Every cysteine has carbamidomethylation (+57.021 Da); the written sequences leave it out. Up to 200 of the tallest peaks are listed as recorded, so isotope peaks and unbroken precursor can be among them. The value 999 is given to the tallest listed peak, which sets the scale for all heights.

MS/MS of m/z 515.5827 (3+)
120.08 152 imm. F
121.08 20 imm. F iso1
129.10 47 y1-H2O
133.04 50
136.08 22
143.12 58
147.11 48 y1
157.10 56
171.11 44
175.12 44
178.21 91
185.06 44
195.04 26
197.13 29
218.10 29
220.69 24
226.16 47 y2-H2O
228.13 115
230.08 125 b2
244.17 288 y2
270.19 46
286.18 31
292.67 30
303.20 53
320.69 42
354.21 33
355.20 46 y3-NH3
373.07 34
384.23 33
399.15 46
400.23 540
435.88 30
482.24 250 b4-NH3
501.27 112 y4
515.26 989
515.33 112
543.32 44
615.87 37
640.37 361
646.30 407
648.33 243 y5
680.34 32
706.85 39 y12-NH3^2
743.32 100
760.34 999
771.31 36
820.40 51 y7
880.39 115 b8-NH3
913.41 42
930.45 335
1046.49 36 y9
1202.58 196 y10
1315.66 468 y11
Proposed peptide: DNLRPEGDFEQPK
Estimated probability: 99%
Modified residues: none
Calculated mass: 1543.7267 Da
Precursor error: -0.3 ppm
Explained intensity: 31%
Backbone bonds with an ion: 8 of 12
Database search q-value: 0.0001
Stretches of unproven order: D1-N2, P5-E6, G7-D8, E10-Q11

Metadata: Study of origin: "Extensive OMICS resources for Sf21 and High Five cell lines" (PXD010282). Species in the dataset: Spodoptera frugiperda and Trichoplusia ni. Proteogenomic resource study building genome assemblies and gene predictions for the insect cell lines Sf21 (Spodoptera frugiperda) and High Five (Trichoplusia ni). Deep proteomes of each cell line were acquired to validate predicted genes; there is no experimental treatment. The peptides come from proteins digested with trypsin. Note that fragments of known charge are reported as if singly charged.